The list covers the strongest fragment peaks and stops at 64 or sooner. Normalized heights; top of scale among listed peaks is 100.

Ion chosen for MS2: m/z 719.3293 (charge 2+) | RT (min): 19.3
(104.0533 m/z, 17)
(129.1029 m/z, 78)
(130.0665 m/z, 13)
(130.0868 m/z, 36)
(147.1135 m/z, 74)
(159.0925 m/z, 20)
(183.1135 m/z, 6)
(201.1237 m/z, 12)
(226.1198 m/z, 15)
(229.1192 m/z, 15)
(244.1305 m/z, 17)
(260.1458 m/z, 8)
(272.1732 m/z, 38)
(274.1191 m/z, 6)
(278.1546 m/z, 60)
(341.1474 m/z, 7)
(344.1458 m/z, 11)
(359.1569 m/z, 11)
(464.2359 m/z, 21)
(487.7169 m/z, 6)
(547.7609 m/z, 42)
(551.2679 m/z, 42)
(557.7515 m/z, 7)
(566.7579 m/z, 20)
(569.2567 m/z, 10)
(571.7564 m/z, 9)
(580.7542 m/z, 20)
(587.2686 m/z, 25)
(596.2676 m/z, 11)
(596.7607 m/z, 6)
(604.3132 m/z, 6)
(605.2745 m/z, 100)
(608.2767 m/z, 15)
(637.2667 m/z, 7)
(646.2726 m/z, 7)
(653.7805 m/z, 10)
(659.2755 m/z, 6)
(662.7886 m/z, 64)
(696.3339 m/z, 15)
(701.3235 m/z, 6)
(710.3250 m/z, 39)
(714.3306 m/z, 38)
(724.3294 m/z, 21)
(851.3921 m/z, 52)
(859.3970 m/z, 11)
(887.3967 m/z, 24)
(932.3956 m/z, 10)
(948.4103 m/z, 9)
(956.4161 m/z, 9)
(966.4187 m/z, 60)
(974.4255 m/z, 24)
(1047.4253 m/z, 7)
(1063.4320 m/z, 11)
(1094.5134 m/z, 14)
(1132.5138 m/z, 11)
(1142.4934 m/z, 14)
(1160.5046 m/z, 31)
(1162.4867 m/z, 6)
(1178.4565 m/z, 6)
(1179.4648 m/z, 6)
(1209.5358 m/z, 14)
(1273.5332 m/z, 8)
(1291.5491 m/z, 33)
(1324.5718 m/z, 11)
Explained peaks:
  147.11 y1 +K
  278.15 y2 +M
  464.24 y3 +W
  551.27 y4 +S
  714.33 y5 +Y
  851.39 y6 +H
  966.42 y7 +D
  1094.51 y8 +K
  547.76 y8++
  1209.54 y9 +D
  605.27 y9++
  1324.57 y10 +D
  662.79 y10++
  229.12 b2 +LD
  344.15 b3 +D
  587.27 b5 +KD
  724.33 b6 +H
  887.40 b7 +Y
  974.43 b8 +S
  487.72 b8++
  1160.50 b9 +W
  580.75 b9++
  1291.55 b10 +M
  646.27 b10++
  129.10 y1-H2O
  130.09 y1-NH3
  260.15 y2-H2O
  948.41 y7-H2O
  596.27 y9-H2O++
  596.76 y9-NH3++
  653.78 y10-H2O++
  569.26 b5-H2O
  956.42 b8-H2O
  1142.49 b9-H2O
  571.76 b9-H2O++
  1273.53 b10-H2O
  637.27 b10-H2O++
  201.12 a2
  696.33 a6
  859.40 a7
  1132.51 a9
  710.33 prec-H2O++
  244.13 internal-DK
  274.12 internal-SW
  359.16 internal-DDK
  104.05 imm. M
  159.09 imm. W
Assignment: LDDKDHYSWMK - 0.99
Mods: none; Theoretical neutral mass: 1436.6395 Da; Precursor error: +3.2 ppm; Matched intensity: 86%; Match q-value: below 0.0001; Protein: Periplasmic [NiFe] hydrogenase large subunit (C3Y92_13770, A0A4V0YR16); Measured neutral mass: 1436.644 Da

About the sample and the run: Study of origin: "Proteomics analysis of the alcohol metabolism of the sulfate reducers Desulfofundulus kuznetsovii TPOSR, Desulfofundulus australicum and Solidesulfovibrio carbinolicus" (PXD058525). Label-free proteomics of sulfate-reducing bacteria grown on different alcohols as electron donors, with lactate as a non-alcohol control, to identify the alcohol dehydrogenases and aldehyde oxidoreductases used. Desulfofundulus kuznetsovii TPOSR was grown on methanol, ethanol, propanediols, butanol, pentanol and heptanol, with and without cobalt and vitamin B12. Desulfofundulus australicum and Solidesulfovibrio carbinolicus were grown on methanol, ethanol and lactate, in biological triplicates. Recorded for this sample: material: cells; genotype: wild type; treatment: electron donor: methanol; dose: 20 mM; medium: sulfate basal medium with cobalt and vitamin B12; time: mid-exponential phase. Peptides were generated by digestion with trypsin. MS instrument: Orbitrap Exploris 480 | fragmentation: HCD.